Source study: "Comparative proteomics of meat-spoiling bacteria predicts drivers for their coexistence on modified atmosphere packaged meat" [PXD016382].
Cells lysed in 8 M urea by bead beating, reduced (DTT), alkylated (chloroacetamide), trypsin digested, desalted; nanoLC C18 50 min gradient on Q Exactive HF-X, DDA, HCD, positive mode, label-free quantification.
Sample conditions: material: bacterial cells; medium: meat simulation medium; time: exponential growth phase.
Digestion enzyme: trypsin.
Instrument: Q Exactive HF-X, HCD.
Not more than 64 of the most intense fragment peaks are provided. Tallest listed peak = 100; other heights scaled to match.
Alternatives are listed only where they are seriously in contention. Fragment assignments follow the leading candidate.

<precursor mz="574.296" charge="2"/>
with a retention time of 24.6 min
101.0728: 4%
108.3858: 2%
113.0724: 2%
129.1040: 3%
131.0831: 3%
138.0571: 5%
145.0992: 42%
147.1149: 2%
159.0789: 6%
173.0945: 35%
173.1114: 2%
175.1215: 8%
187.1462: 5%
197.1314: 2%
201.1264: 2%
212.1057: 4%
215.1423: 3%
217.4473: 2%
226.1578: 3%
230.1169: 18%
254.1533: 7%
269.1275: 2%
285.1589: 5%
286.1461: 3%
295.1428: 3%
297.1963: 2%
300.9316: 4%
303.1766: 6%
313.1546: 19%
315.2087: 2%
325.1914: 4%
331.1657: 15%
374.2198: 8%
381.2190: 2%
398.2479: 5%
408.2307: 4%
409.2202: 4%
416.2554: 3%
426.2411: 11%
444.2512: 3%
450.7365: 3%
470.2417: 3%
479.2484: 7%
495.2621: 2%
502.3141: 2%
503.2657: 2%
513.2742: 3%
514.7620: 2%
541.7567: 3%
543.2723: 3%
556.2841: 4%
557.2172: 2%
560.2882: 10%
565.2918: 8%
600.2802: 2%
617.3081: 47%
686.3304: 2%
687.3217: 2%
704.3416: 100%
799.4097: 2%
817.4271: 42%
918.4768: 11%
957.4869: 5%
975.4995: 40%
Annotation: 175.12 (y1 +R), 374.22 (y3 +AQ), 503.27 (y4 +E), 560.29 (y5 +G), 617.31 (y6 +G), 704.34 (y7 +S), 817.43 (y8 +L), 409.22 (y8²⁺), 918.48 (y9 +T), 975.50 (y10 +G), 173.09 (b2 +TA), 230.12 (b3 +G), 331.17 (b4 +T), 444.25 (b5 +L), 600.28 (y6-NH3), 686.33 (y7-H2O), 687.32 (y7-NH3), 799.41 (y8-H2O), 450.74 (y9-H2O²⁺), 957.49 (y10-H2O), 479.25 (y10-H2O²⁺), 514.76 (y11-H2O²⁺), 212.11 (b3-H2O), 313.15 (b4-H2O), 426.24 (b5-H2O), 513.27 (b6-H2O), 145.10 (a2), 416.26 (a5), 565.29 (p-H2O²⁺), 131.08 (int. GT-CO), 159.08 (int. GT), 187.15 (int. TL-CO), 197.13 (int. TL-H2O), 201.13 (int. LS), 215.14 (int. TL), 101.07 (Q immonium)
Rank 1: TAGTLSGGEAQR
Estimated confidence: firm
Lower-ranked matches: none in contention
Modified residues: none | Formula: C45H78N16O19 | Calculated mass: 1146.5629 Da | Matched intensity: 85% | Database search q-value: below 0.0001 | Residues the ladder does not order: T1-A2, A10-Q11